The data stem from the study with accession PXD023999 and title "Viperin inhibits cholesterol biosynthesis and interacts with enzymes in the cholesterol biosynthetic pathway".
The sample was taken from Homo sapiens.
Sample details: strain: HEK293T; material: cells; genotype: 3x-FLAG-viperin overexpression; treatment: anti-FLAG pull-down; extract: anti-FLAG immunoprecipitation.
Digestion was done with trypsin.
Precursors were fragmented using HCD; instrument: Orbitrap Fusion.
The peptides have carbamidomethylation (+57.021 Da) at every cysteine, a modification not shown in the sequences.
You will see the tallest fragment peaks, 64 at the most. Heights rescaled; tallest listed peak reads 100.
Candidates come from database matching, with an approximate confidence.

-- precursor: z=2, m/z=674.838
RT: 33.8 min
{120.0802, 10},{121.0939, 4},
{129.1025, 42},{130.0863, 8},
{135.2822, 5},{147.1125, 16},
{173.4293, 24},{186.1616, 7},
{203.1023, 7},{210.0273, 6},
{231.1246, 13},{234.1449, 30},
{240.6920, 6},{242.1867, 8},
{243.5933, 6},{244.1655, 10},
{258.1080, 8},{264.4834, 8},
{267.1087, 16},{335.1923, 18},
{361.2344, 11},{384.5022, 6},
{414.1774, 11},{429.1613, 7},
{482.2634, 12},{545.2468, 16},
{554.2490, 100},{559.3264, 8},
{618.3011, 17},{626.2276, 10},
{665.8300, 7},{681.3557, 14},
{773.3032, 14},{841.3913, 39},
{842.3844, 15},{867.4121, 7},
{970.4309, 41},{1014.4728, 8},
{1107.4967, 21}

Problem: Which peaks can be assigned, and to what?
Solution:
mz,ion
147.11,y1 +K
234.14,y2 +S
335.19,y3 +T
482.26,y4 +F
681.36,y7 +GAA
841.39,y8 +C
970.43,y9 +E
1107.50,y10 +H
554.25,y10^2+
618.30,y11^2+ +K
242.19,b2 +LK
867.41,b8
1014.47,b9 +F
129.10,y1-H2O
130.09,y1-NH3
545.25,y10-H2O^2+
361.23,b3-H2O
665.83,precursor-H2O^2+
267.11,HE internal
120.08,Imm-F

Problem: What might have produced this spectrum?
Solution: LKHECGAAFTSK (99%)